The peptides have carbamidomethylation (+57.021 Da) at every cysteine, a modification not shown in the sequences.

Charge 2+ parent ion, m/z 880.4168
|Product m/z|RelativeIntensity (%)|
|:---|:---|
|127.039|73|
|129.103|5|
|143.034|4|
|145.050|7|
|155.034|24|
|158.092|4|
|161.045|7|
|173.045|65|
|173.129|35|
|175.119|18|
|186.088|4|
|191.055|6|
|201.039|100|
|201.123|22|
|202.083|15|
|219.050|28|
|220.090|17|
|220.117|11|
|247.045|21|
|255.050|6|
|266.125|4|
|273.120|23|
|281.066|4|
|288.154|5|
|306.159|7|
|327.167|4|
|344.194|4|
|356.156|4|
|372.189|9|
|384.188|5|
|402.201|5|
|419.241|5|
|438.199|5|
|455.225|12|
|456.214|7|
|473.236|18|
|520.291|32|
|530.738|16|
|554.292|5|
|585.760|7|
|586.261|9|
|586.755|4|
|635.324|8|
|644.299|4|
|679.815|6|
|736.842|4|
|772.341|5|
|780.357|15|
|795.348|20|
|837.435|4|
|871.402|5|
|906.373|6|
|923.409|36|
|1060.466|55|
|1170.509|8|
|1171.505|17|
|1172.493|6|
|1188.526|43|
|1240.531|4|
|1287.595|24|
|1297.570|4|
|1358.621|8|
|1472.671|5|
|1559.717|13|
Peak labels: 158.092 y1-NH3, 173.129 a2, 175.119 y1, 186.088 int NA, 201.123 b2, 202.083 int SN, 266.125 int QH, 273.120 int SNA, 288.154 b3, 306.159 y2, 372.189 int VSNA, 384.188 b4-H2O, 402.201 b4, 419.241 y3, 455.225 b5-H2O, 456.214 b5-NH3, 473.236 b5, 520.291 y4, 530.738 y8++, 554.292 b6-H2O, 585.760 y9-H2O++, 586.261 y9-NH3++, 635.324 y5, 644.299 y10++, 679.815 y11++, 736.842 y12++, 780.357 y13++, 795.348 y6, 871.402 p-H2O++, 906.373 y7-NH3, 923.409 y7, 1060.466 y8, 1170.509 y9-H2O, 1171.505 y9-NH3, 1188.526 y9, 1240.531 b11, 1287.595 y10, 1358.621 y11, 1472.671 y12, 1559.717 y13
Ranking: {"TVSNAVQHQCDTIMR": "99%"}
Chemical formula: C70H118N24O25S2 | Mass error: +2.8 ppm | Share of listed intensity explained: 57% | Protein's organism: Plasmodium falciparum

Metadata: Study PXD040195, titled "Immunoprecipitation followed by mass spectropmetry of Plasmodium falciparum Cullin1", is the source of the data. The sample is from Plasmodium falciparum 3D7. Experimental condition: material: parasite lysate (asexual erythrocytic stages); genotype: GFP-expressing control; treatment: GFP-Trap immunoprecipitation; time: asynchronous culture; medium: RPMI 1640-albumax with human erythrocytes; extract: GFP-Trap eluate, in-gel tryptic digest. Digest: trypsin. Measured on Q Exactive HF (HCD).